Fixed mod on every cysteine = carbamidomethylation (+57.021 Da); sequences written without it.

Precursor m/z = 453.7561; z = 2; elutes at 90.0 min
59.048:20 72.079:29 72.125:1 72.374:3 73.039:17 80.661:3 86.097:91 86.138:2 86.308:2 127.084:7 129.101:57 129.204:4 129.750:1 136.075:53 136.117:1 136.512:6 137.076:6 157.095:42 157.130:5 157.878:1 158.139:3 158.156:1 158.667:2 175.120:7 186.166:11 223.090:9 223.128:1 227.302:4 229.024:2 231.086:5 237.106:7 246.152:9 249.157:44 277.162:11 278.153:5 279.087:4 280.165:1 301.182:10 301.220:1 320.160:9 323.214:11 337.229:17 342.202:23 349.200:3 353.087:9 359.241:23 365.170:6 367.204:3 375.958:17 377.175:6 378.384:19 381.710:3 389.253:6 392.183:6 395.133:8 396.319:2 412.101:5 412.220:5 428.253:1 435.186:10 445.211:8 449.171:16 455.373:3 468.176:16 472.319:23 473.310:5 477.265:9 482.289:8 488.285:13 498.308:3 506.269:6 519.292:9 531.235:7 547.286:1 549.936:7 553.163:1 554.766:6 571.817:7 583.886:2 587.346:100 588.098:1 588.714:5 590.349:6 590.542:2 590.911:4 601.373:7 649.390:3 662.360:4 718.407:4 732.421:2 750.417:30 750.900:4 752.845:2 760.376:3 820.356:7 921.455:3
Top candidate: (+43.01)-LYDLIAR (very likely)
Formula: C41H67N11O12 | Monoisotopic mass: 905.4971 Da | Precursor error: +0.6 ppm | Bonds covered: 6 of 6 | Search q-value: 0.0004 | Precursor neutral mass: 905.498 Da
Annotation:
175.120	y1
246.152	y2
359.241	y3
472.319	y4
587.346	y5
750.417	y6
157.095	b1
320.160	b2
435.186	b3
367.204	y6-NH3²⁺
129.101	a1
342.202	DLI internal
392.183	YDL internal
86.097	immonium L/I
136.075	immonium Y

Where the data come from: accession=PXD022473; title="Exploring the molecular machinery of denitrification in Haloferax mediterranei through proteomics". The origin of the sample is Haloferax mediterranei ATCC 33500. Sample conditions: strain: R-4 (ATCC 33500); material: membrane fraction (detergent micelles); genotype: wild type; treatment: anaerobic with 50 mM nitrate (denitrifying); time: 6 days anaerobic incubation; medium: 20% salt water with 0.5% yeast extract; extract: Triton X-100 solubilised membrane proteins; method: reversed-phase peptide LC, positive ESI QTOF, Auto MS/MS. Proteins were cut into peptides with trypsin. For these spectra the fragmentation method was CID.